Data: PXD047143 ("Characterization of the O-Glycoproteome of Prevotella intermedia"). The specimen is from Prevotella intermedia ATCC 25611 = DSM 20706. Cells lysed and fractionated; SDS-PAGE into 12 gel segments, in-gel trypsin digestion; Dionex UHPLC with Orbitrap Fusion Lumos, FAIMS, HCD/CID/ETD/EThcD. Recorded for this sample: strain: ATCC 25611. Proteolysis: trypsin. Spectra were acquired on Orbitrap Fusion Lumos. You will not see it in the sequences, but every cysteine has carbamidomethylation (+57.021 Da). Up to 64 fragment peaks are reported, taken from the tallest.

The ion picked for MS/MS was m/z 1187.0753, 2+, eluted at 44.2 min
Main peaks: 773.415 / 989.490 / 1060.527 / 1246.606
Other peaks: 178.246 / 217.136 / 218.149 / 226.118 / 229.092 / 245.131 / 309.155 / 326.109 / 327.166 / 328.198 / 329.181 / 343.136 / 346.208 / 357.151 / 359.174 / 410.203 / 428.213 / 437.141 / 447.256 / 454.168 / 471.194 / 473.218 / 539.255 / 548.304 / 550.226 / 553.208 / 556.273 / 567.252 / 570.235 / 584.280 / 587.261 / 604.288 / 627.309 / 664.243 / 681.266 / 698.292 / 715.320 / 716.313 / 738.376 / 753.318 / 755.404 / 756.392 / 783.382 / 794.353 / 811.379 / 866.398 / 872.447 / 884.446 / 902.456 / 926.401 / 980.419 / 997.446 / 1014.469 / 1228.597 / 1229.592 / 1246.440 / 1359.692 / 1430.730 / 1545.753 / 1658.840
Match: MLNNNQIDAIWASEPQTTQAK (0.99)
Chemical formula: C101H161N29O35S
Error: -3.0 ppm
Intensity explained: 83%
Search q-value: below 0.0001
Observed mass: 2372.136 Da
Explained peaks: 218.15 is y2, 346.21 is y3, 447.26 is y4, 548.30 is y5, 773.42 is y7, 902.46 is y8, 989.49 is y9, 1060.53 is y10, 1246.61 is y11, 1359.69 is y12, 1430.73 is y13, 1545.75 is y14, 1658.84 is y15, 245.13 is b2, 359.17 is b3, 473.22 is b4, 587.26 is b5, 715.32 is b6, 1014.47 is b9, 328.20 is y3-H2O, 329.18 is y3-NH3, 755.40 is y7-H2O, 756.39 is y7-NH3, 884.45 is y8-H2O, 1228.60 is y11-H2O, 570.24 is b5-NH3, 698.29 is b6-NH3, 811.38 is b7-NH3, 926.40 is b8-NH3, 997.45 is b9-NH3, 217.14 is a2, 226.12 is internal PQ, 229.09 is internal NN, 309.16 is internal PQT-H2O, 327.17 is internal PQT, 343.14 is internal NNN, 357.15 is internal NNQ, 428.21 is internal QIDA, 471.19 is internal NNNQ, 556.27 is internal PQTTQ, 627.31 is internal PQTTQA, 1229.59 is y11-H2O iso1